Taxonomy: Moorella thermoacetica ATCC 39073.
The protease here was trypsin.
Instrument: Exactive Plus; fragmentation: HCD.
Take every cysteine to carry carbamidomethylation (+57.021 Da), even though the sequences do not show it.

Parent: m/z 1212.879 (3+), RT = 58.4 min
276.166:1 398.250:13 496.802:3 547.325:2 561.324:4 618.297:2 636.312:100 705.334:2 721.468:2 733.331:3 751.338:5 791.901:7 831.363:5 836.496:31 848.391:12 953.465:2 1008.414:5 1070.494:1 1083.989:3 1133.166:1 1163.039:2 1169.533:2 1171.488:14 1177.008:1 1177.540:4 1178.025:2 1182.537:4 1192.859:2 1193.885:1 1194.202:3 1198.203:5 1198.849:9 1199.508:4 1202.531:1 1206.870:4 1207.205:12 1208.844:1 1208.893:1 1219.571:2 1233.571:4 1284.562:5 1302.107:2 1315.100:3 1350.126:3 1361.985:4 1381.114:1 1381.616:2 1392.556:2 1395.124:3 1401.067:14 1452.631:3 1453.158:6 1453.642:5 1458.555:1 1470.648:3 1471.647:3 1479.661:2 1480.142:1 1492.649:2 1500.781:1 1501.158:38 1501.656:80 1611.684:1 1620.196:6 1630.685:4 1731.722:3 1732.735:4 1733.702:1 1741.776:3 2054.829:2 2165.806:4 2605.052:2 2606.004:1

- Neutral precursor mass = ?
  First m/z − 1.00728, then × 3: 3635.615 Da.

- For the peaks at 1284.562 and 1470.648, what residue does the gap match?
  Gap 186.086: tryptophan (W), residue mass 186.079.

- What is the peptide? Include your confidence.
  IQRPIIDREACTECYTCWIYCPDSCITR (0.99)

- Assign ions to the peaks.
  y2	276.166
y5	636.312
y6	751.338
y7	848.391
y8	1008.414
y9	1171.488
y10	1284.562
y11	1470.648
y12	1630.685
y13	1731.722
y15	2054.829
y21²⁺	1401.067
y25²⁺	1620.196
b3	398.250
b6	721.468
b7	836.496
b8²⁺	496.802
b9²⁺	561.324
b13²⁺	791.901
b17²⁺	1083.989
b19²⁺	1233.571
b20²⁺	1315.100
b21²⁺	1395.124
b23²⁺	1501.158
y5-H2O	618.297
y6-H2O	733.331
y7-NH3	831.363
y11-H2O	1452.631
y21-NH3²⁺	1392.556
y25-NH3²⁺	1611.684
b23-NH3²⁺	1492.649
precursor-H2O³⁺	1206.870
precursor-NH3³⁺	1207.205
y11-H2O+i	1453.642
y11+i	1471.647
b23²⁺+i	1501.656
y13+i	1732.735

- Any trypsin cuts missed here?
  Count: 1. Location: after R8.

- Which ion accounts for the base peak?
  m/z 636.312 = y5; the last 5 residues (SCITR), charge 1+.